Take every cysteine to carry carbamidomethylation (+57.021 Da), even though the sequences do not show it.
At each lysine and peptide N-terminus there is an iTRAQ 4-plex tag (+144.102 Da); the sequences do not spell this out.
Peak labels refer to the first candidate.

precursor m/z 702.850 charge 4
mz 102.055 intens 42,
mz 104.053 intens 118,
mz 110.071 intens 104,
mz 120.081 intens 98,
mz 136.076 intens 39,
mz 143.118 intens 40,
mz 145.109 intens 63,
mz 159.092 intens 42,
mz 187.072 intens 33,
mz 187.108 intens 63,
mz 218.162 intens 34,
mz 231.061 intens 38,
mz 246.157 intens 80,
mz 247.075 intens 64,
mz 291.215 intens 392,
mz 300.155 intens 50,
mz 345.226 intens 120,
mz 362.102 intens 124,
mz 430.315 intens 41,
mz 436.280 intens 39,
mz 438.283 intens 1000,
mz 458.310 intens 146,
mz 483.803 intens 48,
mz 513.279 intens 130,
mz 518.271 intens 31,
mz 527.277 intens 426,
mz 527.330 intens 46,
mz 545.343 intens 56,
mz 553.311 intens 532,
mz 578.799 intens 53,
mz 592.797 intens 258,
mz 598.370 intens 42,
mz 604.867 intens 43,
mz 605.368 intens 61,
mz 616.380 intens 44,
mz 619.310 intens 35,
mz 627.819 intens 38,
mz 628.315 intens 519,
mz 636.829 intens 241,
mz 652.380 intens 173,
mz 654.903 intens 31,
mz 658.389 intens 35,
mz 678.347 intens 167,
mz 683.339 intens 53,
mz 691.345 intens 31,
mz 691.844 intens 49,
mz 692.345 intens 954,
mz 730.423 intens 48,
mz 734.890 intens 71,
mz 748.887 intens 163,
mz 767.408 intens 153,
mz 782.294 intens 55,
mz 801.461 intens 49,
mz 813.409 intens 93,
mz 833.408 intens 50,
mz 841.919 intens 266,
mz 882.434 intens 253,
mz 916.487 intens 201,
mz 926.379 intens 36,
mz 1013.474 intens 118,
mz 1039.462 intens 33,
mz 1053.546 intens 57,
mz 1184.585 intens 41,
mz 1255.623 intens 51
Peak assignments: 291.215: y1, 438.283: y2, 553.311: y3, 652.380: y4, 767.408: y5, 882.434: y6, 1013.474: y7, 246.157: b1, 345.226: b2, 458.310: b3, 545.343: b4, 616.380: b5, 730.423: b6, 801.461: b7, 916.487: b8, 1053.546: b9, 527.277: b9++, 1184.585: b10, 592.797: b10++, 1255.623: b11, 628.315: b11++, 692.345: b12++, 748.887: b13++, 813.409: b14++, 841.919: b15++, 527.330: b4-H2O, 598.370: b5-H2O, 518.271: b9-H2O++, 619.310: b11-H2O++, 683.339: b12-H2O++, 833.408: b15-NH3++, 218.162: a1, 430.315: a3, 187.072: AD internal, 231.061: DD internal, 247.075: MD internal, 300.155: IEG internal, 362.102: MDD internal, 102.055: imm(E), 104.053: imm(M), 110.071: imm(H), 120.081: imm(F), 145.109: cleaved tag
ID: TVLSANADHMAQIEGLMDDVDFK, confident, 99%
Molecular formula: C115[13C]6H194N30[15N]2O40S2
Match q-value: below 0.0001
Taxon: Mus musculus
Order not fixed by the main ion series: none

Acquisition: The sample derives from Mus musculus. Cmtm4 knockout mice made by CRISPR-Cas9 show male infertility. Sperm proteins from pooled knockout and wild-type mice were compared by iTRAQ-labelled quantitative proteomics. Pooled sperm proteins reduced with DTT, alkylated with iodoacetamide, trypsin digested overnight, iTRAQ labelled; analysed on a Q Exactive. The sample: material: sperm; itraq mix: Cmtm4 knockout and wild type. Proteins were digested with trypsin. Tandem mass spectra were obtained on Q Exactive.